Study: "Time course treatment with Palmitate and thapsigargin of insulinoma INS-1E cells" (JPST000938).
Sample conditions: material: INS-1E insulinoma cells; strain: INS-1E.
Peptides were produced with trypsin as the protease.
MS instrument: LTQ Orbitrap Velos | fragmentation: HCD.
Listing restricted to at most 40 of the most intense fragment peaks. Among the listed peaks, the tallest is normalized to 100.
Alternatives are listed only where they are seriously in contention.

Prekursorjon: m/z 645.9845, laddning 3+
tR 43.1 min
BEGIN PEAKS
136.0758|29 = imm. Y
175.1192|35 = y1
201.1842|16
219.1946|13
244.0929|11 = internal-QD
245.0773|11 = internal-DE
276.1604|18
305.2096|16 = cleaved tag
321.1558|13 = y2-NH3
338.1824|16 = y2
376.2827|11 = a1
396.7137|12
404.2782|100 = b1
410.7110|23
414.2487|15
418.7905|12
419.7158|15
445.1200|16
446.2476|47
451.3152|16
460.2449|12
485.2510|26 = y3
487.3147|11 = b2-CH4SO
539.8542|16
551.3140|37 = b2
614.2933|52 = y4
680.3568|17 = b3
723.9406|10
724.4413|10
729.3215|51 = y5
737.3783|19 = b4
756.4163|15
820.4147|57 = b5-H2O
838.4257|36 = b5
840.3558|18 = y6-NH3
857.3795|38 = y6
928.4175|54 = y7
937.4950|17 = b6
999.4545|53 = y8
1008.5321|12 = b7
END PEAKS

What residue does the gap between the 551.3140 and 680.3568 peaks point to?
gap=129.0428; residue=glutamate (E); residue mass=129.0426

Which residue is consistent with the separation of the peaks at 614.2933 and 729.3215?
With a residue mass of 115.0269, aspartate (D) matches the gap of 115.0282.

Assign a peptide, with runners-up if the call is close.
  [iTRAQ8plex]-VM[Oxidation]EGTVAAQDEFYR: 99%

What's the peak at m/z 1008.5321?
Ion: b7. m/z: 1008.5321. Corresponds to the first 7 residues (VMEGTVA), charge 1+.

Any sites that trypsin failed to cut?
No missed sites.

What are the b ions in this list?
b1, b2, b3, b4, b5, b6 and b7.